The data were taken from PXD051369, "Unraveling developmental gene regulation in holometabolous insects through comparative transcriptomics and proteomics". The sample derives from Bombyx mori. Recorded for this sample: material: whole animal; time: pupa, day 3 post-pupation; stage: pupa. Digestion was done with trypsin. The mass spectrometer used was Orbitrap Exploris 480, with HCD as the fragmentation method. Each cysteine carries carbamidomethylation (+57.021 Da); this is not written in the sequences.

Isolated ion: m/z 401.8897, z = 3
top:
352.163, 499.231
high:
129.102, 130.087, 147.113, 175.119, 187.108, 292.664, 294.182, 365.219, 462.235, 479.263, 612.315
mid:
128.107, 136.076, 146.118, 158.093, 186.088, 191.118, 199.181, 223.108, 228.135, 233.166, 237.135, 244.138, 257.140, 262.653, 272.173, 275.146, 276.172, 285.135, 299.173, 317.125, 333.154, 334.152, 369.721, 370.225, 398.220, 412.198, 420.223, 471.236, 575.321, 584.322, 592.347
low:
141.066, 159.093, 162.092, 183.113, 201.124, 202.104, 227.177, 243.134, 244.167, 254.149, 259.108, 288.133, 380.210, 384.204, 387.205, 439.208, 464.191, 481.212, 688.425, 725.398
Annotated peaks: 147.113 [y1 +K], 294.182 [y2 +F], 365.219 [y3 +A], 183.113 [y3++], 479.263 [y4 +N], 592.347 [y5 +L], 352.163 [b3 +DVH], 499.231 [b4 +F], 612.315 [b5 +I], 725.398 [b6 +L], 420.223 [b7++ +N], 129.102 [y1-H2O], 130.087 [y1-NH3], 276.172 [y2-H2O], 462.235 [y4-NH3], 575.321 [y5-NH3], 334.152 [b3-H2O], 187.108 [a2], 471.236 [a4], 584.322 [a5], 158.093 [internal NA-CO], 186.088 [internal NA], 199.181 [internal IL-CO], 227.177 [internal IL], 228.135 [internal LN], 237.135 [internal VH], 257.140 [internal HF-CO], 285.135 [internal HF], 299.173 [internal LNA], 333.154 [internal NAF], 384.204 [internal VHF], 398.220 [internal HFI]
Possible sequences:
  DVHFILNAFK: 99%
Calculated mass: 1202.6448 Da; Precursor error: +2.1 ppm; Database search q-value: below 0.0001; Source protein: Uncharacterized protein (A0A8R2AM72); Location: 54-63; Organism: Bombyx mori; Precursor neutral mass: 1202.647 Da; Stretches of unproven order: D1-H3